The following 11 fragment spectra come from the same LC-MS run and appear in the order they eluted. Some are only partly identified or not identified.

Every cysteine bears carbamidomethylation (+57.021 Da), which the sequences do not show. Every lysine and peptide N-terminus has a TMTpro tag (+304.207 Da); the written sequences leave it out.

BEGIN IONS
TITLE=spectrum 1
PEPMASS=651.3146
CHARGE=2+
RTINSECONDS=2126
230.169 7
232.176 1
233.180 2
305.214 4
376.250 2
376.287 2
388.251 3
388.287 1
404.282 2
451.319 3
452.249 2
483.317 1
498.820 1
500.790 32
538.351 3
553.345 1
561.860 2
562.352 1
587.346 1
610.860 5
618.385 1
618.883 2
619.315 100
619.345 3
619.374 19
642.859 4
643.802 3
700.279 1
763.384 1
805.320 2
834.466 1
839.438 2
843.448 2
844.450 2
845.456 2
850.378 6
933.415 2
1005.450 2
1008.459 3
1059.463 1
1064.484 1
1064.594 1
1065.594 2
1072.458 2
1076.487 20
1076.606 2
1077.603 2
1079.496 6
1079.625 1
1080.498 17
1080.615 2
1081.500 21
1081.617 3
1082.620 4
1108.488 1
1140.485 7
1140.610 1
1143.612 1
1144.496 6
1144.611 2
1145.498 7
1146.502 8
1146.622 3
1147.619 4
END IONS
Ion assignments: nothing assigned
Peptide candidates: no peptide assigned
Observed mass: 1300.615 Da

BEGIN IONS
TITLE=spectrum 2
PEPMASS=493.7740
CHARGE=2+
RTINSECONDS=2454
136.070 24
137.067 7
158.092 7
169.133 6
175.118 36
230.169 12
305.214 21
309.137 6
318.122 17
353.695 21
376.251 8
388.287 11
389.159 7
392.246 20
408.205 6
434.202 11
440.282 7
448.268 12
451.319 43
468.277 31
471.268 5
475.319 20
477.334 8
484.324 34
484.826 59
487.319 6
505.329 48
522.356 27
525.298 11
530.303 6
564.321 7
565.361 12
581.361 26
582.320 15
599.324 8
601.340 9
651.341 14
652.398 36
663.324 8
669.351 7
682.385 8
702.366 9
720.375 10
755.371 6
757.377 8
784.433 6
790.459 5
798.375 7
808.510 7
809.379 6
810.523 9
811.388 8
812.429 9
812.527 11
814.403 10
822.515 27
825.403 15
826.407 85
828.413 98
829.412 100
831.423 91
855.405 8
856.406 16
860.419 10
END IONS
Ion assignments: nothing assigned
Peptide candidates: no reliable match
Observed mass: 985.533 Da

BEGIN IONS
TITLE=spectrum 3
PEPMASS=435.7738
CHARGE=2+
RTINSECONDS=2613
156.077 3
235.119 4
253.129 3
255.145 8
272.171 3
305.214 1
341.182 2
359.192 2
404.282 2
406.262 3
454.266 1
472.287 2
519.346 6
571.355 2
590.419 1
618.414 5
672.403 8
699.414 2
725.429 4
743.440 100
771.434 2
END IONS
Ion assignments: nothing assigned
Peptide candidates: no confident match
Observed mass: 869.533 Da

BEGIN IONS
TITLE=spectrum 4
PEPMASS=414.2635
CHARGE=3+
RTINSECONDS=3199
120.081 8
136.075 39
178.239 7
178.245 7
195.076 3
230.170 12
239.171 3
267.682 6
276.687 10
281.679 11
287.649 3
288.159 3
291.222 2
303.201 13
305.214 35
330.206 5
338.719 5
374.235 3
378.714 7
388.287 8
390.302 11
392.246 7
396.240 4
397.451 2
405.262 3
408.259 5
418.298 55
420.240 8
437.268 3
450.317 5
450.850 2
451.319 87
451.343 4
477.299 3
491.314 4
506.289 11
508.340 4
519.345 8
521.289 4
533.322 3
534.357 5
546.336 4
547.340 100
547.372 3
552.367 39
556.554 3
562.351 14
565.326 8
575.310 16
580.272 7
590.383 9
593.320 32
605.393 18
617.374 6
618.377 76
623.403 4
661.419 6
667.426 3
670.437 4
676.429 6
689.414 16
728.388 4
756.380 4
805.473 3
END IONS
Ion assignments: nothing assigned
Peptide candidates: unidentified
Observed mass: 1239.769 Da

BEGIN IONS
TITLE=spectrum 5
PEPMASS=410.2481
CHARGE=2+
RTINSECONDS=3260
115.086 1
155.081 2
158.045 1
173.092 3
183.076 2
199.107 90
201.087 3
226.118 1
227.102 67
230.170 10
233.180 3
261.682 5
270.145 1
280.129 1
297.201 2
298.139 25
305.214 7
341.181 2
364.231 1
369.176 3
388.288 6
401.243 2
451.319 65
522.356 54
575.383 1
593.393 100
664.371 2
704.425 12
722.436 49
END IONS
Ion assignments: nothing assigned
Peptide candidates: unidentified
Observed mass: 818.482 Da

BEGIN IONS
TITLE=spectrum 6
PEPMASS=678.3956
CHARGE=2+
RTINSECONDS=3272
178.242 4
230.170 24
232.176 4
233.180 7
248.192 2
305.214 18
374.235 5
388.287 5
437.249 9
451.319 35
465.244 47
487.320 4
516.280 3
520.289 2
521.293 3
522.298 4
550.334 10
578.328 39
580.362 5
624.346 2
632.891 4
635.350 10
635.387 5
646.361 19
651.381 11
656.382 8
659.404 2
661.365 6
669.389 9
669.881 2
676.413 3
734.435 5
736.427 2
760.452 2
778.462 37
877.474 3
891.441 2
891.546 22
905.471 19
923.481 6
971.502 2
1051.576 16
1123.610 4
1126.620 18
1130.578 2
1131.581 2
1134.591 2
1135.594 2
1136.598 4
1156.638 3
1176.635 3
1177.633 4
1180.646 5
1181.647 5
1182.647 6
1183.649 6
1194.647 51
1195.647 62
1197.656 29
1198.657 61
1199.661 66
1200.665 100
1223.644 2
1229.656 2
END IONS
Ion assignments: nothing assigned
Peptide candidates: not identified
Observed mass: 1354.777 Da

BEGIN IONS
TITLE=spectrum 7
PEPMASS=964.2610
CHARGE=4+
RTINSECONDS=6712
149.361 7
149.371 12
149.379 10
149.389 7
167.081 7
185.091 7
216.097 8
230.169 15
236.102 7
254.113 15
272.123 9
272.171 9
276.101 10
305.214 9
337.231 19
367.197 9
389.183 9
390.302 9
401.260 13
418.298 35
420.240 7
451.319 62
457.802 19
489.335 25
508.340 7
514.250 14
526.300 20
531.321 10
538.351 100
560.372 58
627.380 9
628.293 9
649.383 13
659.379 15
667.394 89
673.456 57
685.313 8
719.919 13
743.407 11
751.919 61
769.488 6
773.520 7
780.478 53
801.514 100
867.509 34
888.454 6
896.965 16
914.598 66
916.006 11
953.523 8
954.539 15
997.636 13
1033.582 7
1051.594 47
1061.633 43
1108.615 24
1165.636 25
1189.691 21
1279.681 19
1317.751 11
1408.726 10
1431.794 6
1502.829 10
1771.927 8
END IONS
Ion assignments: nothing assigned
Peptide candidates: no reliable match
Observed mass: 3853.015 Da
Some peaks fit a peptide that may have been co-isolated: LAALQLM[+15.9949]QQNASQLETPSSLENGGPSSLESK [z=4] - 451.319: y1 | 489.335: b2 | 538.351: y2 | 560.372: b3 | 667.394: y3 | 673.456: b4 | 780.478: y4 | 801.514: b5 | 867.509: y5 | 914.598: b6 | 954.539: y6 | 1051.594: y7 | 1061.633: b7 | 1108.615: y8 | 1165.636: y9 | 1189.691: b8 | 1279.681: y10 | 1317.751: b9 | 1408.726: y11 | 1431.794: b10 | 1502.829: b11

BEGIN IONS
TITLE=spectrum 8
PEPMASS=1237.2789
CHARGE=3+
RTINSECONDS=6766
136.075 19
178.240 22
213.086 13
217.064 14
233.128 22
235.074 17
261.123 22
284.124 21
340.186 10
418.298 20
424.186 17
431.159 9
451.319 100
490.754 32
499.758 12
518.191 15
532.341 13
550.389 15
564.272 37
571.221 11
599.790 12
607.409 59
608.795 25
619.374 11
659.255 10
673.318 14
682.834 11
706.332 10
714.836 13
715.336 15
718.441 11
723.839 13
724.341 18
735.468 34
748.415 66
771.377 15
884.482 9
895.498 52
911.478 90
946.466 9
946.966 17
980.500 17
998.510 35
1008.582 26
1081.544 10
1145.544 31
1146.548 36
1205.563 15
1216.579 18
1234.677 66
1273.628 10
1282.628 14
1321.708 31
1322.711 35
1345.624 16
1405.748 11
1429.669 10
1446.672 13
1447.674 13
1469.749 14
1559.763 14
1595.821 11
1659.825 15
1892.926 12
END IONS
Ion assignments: nothing assigned
Peptide candidates: no reliable match
Observed mass: 3708.815 Da

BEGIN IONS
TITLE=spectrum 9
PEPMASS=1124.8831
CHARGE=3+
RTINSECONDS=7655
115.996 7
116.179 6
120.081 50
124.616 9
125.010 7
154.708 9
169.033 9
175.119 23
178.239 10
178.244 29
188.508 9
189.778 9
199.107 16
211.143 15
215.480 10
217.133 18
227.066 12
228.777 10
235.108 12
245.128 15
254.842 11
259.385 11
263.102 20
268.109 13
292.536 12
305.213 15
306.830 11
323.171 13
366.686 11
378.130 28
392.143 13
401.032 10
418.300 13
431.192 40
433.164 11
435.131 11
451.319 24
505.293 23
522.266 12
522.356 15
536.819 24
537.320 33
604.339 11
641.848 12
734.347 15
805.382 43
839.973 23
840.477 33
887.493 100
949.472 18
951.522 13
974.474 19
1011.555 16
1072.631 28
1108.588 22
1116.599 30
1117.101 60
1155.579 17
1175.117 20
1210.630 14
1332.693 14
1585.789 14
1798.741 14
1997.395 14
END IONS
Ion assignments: nothing assigned
Peptide candidates: unknown
Observed mass: 3371.627 Da

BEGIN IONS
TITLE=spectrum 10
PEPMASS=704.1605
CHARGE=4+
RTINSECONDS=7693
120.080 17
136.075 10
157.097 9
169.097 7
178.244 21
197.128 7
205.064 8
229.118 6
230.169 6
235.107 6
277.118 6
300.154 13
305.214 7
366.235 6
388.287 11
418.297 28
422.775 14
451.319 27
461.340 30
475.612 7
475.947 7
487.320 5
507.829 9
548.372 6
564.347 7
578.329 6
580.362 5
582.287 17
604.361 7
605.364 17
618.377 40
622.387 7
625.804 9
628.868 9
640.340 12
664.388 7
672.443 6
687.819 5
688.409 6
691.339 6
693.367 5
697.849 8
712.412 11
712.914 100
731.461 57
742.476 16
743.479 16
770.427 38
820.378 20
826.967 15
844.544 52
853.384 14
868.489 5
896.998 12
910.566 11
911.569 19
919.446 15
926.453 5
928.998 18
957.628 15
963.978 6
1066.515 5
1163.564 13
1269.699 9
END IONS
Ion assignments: 169.097: int(PA) | 205.064: int(GM[+15.9949]) | 229.118: int(LD) | 305.214: intact tag | 451.319: y1 | 475.612: y7 3+ | 475.947: y7 3+ M+1 | 564.347: y4 2+ | 580.362: y2 | 618.377: b3 | 628.868: y5 2+ | 664.388: y6 2+ | 712.914: y7 2+ | 731.461: b4 | 770.427: y8 2+ | 826.967: y9 2+ | 844.544: b5 | 896.998: y11-CH4SO 2+ | 928.998: y11 2+ | 957.628: b6
Peptide candidates:
1) ELAILLGM[+15.9949]LDPAEKDEK	firm
Share of listed intensity explained: 48%
Observed mass: 2812.613 Da

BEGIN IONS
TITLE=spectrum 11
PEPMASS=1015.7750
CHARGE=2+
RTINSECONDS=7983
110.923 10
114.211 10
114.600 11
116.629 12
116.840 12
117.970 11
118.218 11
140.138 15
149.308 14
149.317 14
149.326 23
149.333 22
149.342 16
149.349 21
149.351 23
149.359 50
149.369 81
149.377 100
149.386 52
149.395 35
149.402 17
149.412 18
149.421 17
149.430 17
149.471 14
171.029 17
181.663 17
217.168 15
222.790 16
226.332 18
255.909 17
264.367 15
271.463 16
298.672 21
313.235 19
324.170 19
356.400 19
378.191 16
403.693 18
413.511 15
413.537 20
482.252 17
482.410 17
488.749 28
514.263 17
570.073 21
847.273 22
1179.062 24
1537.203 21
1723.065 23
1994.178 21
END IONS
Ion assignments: nothing assigned
Peptide candidates: not identified
Observed mass: 2029.535 Da

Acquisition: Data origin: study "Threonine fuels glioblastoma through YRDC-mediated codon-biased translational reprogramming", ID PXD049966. The sample was sourced from Homo sapiens. Recorded for this sample: strain: GSC456; material: glioblastoma stem cells; health: glioblastoma; fraction: 04. Protein cleavage by trypsin. The spectra come from Orbitrap Fusion Lumos, and fragmentation was by HCD.